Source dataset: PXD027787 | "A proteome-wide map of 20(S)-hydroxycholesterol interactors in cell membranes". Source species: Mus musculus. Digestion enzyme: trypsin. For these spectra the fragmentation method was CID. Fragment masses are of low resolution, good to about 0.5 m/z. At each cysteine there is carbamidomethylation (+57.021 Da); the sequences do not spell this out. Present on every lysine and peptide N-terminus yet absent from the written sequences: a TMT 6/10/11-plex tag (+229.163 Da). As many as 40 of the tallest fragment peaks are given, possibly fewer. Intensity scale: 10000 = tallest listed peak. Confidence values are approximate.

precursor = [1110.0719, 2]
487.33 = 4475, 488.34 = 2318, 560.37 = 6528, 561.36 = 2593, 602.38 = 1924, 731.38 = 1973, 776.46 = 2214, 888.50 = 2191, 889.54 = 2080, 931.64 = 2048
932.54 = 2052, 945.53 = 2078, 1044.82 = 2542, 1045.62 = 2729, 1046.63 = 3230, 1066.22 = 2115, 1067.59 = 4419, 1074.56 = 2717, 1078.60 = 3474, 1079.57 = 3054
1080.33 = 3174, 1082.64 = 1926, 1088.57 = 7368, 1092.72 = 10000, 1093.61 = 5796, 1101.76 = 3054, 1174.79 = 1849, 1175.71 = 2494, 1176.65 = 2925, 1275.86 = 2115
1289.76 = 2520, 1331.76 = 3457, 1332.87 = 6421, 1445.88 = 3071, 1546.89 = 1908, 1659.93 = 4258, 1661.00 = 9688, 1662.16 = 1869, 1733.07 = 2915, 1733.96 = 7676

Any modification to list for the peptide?
Negative.

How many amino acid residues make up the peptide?
Number of residues: 18.

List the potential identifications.
  NTDNTLGTEITVEDQLAR - confident, 99%

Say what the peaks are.
560.37 (b3); 487.33 (y4); 1659.93 (y15); 1331.76 (y12); 1046.63 (b8); 1733.07 (b14); 561.36 (b3 M+1); 1044.82 (y9); 1175.71 (b9); 888.50 (b6); 945.53 (b7); 931.64 (y8); 731.38 (y6); 602.38 (y5)